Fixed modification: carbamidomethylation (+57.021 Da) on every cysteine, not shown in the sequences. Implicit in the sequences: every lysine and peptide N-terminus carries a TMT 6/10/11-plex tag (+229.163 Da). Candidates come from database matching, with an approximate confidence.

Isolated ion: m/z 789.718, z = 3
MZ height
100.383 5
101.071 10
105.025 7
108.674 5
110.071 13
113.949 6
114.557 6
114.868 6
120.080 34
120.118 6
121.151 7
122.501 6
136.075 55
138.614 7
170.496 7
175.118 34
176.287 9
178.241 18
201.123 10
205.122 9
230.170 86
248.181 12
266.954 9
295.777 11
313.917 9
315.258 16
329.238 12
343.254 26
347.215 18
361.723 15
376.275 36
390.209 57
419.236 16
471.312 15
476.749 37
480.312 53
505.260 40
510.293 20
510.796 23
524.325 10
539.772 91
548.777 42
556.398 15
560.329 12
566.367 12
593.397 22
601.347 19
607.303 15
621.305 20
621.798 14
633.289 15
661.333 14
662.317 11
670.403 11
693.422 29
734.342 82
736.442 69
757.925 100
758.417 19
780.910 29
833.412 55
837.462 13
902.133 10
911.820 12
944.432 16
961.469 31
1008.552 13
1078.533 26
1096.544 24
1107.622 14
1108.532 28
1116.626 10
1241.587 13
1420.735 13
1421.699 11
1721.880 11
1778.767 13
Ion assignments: 175.12 -> y1, 390.21 -> y4, 633.29 -> y6, 734.34 -> y7, 833.41 -> y8, 961.47 -> y9, 1108.53 -> y10, 343.25 -> b1, 480.31 -> b2, 593.40 -> b3, 361.72 -> b4^2+, 837.46 -> b5, 419.24 -> b5^2+, 476.75 -> b6^2+, 505.26 -> b7^2+, 1096.54 -> b8, 548.78 -> b8^2+, 1078.53 -> b8-H2O, 539.77 -> b8-H2O^2+, 1241.59 -> b9-H2O, 621.31 -> b9-H2O^2+, 315.26 -> a1, 201.12 -> int(VT), 101.07 -> Imm-Q, 110.07 -> Imm-H, 120.08 -> Imm-F, 136.08 -> Imm-Y, 230.17 -> tag ion
Likeliest peptide: IHIEDDGSYFQVTQDGGTR
Confidence in the match: 0.99
Could also be: -
PTMs: only the fixed ones; Elemental formula: C99[13C]4H156N27[15N]O36; Backbone bonds with an ion: 15 of 18; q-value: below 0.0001; Species: Felis catus; Neutral mass: 2366.132 Da; Residues whose order the peaks leave open: Q14-D15, G16-T18

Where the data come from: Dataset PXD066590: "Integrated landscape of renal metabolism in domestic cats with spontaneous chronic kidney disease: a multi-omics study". The sample under study is from Felis catus. Conditions of this sample: material: kidney cortex. For digestion, trypsin was used. Mass spectrometer: Orbitrap Fusion Lumos.